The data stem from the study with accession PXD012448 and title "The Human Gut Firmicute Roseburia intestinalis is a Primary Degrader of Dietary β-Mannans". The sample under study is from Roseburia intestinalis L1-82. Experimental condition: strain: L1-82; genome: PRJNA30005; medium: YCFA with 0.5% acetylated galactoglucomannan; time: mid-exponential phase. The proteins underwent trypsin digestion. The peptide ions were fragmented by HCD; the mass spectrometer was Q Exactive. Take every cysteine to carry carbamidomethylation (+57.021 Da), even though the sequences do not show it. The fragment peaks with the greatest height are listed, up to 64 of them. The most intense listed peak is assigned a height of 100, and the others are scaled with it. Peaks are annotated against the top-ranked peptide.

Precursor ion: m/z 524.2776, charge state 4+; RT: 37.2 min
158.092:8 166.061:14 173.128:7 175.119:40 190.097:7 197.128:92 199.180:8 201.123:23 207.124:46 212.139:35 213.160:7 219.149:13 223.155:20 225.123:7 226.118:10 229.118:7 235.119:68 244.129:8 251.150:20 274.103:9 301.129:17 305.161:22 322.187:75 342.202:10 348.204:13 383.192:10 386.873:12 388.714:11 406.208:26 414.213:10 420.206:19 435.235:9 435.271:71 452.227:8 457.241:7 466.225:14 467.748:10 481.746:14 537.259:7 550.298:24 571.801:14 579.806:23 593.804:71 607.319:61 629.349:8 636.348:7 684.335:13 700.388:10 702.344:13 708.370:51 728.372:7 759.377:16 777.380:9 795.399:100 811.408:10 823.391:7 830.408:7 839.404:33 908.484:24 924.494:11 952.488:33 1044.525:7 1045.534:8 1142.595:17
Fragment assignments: y_1 +R (175.119), y_2 +F (322.187), y_3 +I (435.271), y_4 +D (550.298), y_5 +G (607.319), y_6 +T (708.370), y_7 +S (795.399), y_8 +I (908.484), y_9 +H (1045.534), y_10 +P (1142.595), y_10++ (571.801), b_2 +[-17.0265]-QI (225.123), b_6 (702.344), b_7 +H (839.404), b_7++ (420.206), b_8 +I (952.488), b_10++ +PH (593.804), b_15++ (830.408), y_1-NH3 (158.092), y_2-NH3 (305.161), b_6-H2O (684.335), a_2 (197.128), a_7 (811.408), a_8 (924.494), IS-CO internal (173.128), IS internal (201.123), PH-CO internal (207.124), HI-CO internal (223.155), DI internal (229.118), PH internal (235.119), DK internal (244.129), HI internal (251.150), TGD internal (274.103), YH internal (301.129), HIP internal (348.204), YHI internal (414.213), PHIS internal (435.235)
Rank 1: [-17.0265]-QIADKYHIPHISTGDIFR - 99%
Modified residues: cyclisation to pyroglutamate on the N-terminus
Molecular formula: C96H144N26O27
Calculated mass: 2093.0694 Da
Explained intensity: 77%
Backbone bonds with an ion: 13 of 17
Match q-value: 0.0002
Protein match: Adenylate kinase (adk, C7GCY3)
Residues: 19-36
Residues whose order the peaks leave open: Q1-I2, A3-Y6